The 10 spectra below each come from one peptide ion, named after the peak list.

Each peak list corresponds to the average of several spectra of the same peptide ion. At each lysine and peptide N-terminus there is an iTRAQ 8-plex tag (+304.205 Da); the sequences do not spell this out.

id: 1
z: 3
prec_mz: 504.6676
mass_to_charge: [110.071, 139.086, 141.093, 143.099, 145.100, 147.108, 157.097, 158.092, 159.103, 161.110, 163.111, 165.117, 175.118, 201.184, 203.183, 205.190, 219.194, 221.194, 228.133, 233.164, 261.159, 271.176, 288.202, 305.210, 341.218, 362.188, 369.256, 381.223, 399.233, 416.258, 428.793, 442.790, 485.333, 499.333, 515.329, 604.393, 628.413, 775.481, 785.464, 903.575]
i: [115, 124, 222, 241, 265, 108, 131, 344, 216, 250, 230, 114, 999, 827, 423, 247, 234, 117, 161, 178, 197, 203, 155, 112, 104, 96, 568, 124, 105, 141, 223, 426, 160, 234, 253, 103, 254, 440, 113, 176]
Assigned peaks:
175.118 → y1
288.202 → y2
416.258 → y3
515.329 → y4
628.413 → y5
775.481 → y6
369.256 → b1++
442.790 → b2++
499.333 → b3++
158.092 → y1-NH3
271.176 → y2-NH3
399.233 → y3-NH3
228.133 → int(VQ)
233.164 → int(FL-CO)
261.159 → int(FL)
341.218 → int(LVQ)
305.210 → tag ion
What it could be: {"KFLVQLR": "99%"}
Chemical formula: C57[13C]14H122N18[15N]2O15; Theoretical neutral mass: 1510.9809 Da; Protein: ATP synthase subunit alpha, chloroplastic (atpA, P56757); Protein positions: 456-462

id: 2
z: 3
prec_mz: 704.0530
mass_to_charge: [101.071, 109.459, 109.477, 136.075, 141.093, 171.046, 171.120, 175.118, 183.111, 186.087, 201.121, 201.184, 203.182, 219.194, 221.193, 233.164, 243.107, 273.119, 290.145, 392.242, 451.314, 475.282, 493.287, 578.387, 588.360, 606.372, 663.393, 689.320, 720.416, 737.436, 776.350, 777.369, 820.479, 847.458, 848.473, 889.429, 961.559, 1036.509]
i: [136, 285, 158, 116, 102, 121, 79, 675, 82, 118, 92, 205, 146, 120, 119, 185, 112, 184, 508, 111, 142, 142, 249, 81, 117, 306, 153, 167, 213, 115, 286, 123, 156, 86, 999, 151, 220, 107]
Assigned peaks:
175.118 → y1
290.145 → y2
689.320 → y6
776.350 → y7
889.429 → y8
1036.509 → y9
392.242 → b1
493.287 → b2
606.372 → b3
663.393 → b4
720.416 → b5
848.473 → b6
961.559 → b7
273.119 → y2-NH3
475.282 → b2-H2O
588.360 → b3-H2O
578.387 → a3
820.479 → a6
183.111 → int(LS-H2O)
186.087 → int(GQ)
201.121 → int(LS)
243.107 → int(GGQ)
101.071 → Imm-Q
What it could be: {"STIGGQILFLSGQVDDR": "99%"}
Chemical formula: C85[13C]7H152N25[15N]O30; Theoretical neutral mass: 2109.1373 Da

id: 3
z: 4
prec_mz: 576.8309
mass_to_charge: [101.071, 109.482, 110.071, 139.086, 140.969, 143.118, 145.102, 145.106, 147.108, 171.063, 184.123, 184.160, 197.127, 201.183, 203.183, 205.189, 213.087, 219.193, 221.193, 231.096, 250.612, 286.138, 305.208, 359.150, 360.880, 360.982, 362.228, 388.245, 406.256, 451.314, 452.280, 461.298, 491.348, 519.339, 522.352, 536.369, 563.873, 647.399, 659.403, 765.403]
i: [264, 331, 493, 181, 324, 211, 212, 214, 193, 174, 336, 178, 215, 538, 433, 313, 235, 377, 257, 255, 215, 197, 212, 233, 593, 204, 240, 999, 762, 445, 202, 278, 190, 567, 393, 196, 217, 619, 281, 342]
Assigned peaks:
451.314 → y1
522.352 → y2
659.403 → y3
406.256 → b1
519.339 → b2
647.399 → b3
491.348 → a2
286.138 → int(IDG)
359.150 → int(TEQ)
101.071 → Imm-Q
110.071 → Imm-H
305.208 → tag ion
What it could be: {"TLQIDGITEQIEHAK": "90%"}
Chemical formula: C87[13C]14H170N26[15N]2O32; Theoretical neutral mass: 2303.2946 Da

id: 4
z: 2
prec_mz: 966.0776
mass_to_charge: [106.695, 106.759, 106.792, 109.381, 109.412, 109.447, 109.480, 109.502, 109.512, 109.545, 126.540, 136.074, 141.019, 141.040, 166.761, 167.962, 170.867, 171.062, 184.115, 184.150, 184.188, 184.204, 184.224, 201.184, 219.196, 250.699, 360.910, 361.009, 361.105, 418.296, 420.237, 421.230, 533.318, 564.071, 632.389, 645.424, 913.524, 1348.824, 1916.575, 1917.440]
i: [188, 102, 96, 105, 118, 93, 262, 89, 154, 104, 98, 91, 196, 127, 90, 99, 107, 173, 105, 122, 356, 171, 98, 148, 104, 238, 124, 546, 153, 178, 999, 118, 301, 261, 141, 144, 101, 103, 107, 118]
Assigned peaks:
913.524 → y9
420.237 → b1
533.318 → b2
632.389 → b3
What it could be: {"DLVSSLVSGLLTIGPR": "90%"}
Chemical formula: C79[13C]7H151N22[15N]O26; Theoretical neutral mass: 1930.1406 Da

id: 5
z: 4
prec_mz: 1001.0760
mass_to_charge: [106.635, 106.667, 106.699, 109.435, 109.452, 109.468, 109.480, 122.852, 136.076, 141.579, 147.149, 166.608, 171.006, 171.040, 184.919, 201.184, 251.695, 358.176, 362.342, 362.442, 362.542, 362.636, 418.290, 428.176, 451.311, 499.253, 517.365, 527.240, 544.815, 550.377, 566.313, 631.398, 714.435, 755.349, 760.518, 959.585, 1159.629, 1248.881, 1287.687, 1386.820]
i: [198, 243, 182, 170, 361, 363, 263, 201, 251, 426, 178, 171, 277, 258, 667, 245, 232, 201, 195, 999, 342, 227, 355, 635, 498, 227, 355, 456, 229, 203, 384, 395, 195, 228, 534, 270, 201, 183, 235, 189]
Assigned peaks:
451.311 → y1
550.377 → y2
760.518 → y4
418.290 → b1
517.365 → b2
631.398 → b3
959.585 → b6
1159.629 → b8
1287.687 → b9
1386.820 → b10
714.435 → b4-H2O
358.176 → int(PPY)
428.176 → int(PSQD)
527.240 → int(PSQDV)
136.076 → Imm-Y
What it could be: {"IVNTLNEAQVPSQDVVEVVVSPPYVFLPLVK": "90%"}
Chemical formula: C172[13C]14H302N42[15N]2O52; Theoretical neutral mass: 4000.2750 Da; Protein: Triosephosphate isomerase, cytosolic (CTIMC, P48491); Protein positions: 23-53

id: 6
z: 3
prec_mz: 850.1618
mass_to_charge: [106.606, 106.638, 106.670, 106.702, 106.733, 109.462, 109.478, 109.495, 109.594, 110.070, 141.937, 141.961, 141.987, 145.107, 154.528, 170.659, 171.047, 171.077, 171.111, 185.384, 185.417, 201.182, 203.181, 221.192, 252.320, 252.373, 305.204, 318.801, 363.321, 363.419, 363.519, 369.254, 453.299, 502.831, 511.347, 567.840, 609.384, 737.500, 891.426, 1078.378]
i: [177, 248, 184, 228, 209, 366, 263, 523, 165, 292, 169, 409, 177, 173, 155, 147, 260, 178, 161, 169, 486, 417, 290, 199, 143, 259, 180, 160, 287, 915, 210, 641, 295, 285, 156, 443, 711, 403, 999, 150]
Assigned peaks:
891.426 → y9
737.500 → b1
369.254 → b1++
453.299 → b3++
502.831 → b4++
609.384 → b6++
305.204 → tag ion
What it could be: {"KPAVVNVIIDPFAGAESGR": "90%"}
Chemical formula: C101[13C]14H190N30[15N]2O32; Theoretical neutral mass: 2547.4634 Da; Protein: 2-hydroxyacyl-CoA lyase (HACL, Q9LF46); Protein positions: 549-567

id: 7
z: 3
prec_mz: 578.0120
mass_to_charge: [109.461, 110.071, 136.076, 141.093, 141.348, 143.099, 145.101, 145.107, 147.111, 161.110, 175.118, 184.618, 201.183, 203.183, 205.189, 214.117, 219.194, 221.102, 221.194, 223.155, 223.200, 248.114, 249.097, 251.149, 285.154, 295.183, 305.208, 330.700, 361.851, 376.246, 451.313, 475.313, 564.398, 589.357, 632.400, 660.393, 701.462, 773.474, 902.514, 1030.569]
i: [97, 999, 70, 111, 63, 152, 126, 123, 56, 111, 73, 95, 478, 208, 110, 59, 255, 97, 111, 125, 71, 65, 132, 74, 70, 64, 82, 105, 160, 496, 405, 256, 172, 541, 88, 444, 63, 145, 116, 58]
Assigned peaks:
451.313 → y1
564.398 → y2
701.462 → y3
376.246 → b1
475.313 → b2
589.357 → b3
660.393 → b4
773.474 → b5
902.514 → b6
632.400 → a4
214.117 → int(VN)
223.155 → int(HI-CO)
251.149 → int(HI)
285.154 → int(VNA)
110.071 → Imm-H
305.208 → tag ion
What it could be: {"AVNALEQ[+0.9840]HIK": "99%"}
Chemical formula: C63[13C]14H130N20[15N]2O22; Theoretical neutral mass: 1731.0140 Da

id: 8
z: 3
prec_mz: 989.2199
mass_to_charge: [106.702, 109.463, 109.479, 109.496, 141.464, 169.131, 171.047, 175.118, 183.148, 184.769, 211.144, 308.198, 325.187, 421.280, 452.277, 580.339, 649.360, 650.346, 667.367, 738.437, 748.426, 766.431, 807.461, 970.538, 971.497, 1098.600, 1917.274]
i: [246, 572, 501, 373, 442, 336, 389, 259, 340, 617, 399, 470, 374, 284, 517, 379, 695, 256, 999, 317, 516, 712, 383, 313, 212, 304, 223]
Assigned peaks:
175.118 → y1
807.461 → y7
970.538 → y8
1098.600 → y9
452.277 → b1
580.339 → b2
667.367 → b3
766.431 → b4
649.360 → b3-H2O
650.346 → b3-NH3
748.426 → b4-H2O
738.437 → a4
183.148 → int(PL-CO)
211.144 → int(PL)
308.198 → int(PPL)
325.187 → int(PVQ)
421.280 → int(PPLL)
What it could be: {"FQSVPVQAGQTPPLLQYFGTLLTR": "90%"}
Chemical formula: C131[13C]7H217N34[15N]O37; Theoretical neutral mass: 2964.6380 Da

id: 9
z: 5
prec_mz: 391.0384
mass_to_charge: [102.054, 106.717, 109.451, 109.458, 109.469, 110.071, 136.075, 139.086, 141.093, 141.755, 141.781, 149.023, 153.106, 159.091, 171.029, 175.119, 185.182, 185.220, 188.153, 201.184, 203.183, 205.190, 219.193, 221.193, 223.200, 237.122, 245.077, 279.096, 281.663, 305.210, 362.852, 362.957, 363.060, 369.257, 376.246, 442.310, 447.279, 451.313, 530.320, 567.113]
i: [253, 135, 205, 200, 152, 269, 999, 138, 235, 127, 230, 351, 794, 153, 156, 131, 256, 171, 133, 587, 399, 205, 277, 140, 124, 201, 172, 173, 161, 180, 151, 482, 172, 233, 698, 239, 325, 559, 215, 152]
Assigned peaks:
451.313 → y1
442.310 → y2++
376.246 → b1
447.279 → b2
530.320 → b3-H2O
102.054 → Imm-E
136.075 → Imm-Y
305.210 → tag ion
What it could be: {"AATYDEIKK": "99%"}
Chemical formula: C67[13C]21H147N20[15N]3O25; Theoretical neutral mass: 1950.1554 Da

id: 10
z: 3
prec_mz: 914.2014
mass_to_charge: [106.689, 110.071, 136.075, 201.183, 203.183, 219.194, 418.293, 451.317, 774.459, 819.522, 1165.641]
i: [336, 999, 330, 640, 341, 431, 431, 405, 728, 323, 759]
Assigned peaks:
451.317 → y1
819.522 → y5
418.293 → b1
774.459 → b4
1165.641 → b7
110.071 → Imm-H
136.075 → Imm-Y
What it could be: {"LQLDYLDLFLVHFPVATK": "90%"}
Chemical formula: C118[13C]14H206N28[15N]2O32; Theoretical neutral mass: 2739.5825 Da

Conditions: The sample was taken from Arabidopsis thaliana. The spectra were recorded with HCD fragmentation.